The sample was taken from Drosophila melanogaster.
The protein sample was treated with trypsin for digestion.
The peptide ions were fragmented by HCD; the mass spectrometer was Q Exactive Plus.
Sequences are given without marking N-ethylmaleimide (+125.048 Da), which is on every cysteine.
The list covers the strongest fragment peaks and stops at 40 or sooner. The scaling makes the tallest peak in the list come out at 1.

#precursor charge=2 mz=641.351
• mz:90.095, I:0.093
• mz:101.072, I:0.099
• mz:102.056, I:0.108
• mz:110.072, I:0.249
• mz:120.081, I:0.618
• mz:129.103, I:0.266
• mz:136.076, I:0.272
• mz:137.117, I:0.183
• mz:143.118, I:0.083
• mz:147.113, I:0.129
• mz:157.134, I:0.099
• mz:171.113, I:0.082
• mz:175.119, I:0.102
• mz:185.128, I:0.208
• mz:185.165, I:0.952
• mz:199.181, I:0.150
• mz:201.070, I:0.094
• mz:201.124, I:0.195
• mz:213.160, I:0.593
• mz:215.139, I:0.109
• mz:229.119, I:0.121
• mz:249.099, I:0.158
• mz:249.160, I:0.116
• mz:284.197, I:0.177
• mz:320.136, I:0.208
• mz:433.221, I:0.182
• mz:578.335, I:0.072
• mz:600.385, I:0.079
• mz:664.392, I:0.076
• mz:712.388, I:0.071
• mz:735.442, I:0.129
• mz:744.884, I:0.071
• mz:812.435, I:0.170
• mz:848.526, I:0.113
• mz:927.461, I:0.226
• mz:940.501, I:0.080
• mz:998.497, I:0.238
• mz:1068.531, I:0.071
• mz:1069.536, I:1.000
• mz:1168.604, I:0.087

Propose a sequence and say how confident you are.
IVAADSFFVFR[Label:13C(6)15N(4)], very strong

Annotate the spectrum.
1069.536: y9 | 185.165: a2 | 120.081: imm(F) | 213.160: b2 | 998.497: y8 | 927.461: y7 | 185.128: y1 | 284.197: b3 | 812.435: y6 | 1168.604: y10 | 143.118: int VA-CO | 171.113: int VA | 578.335: y4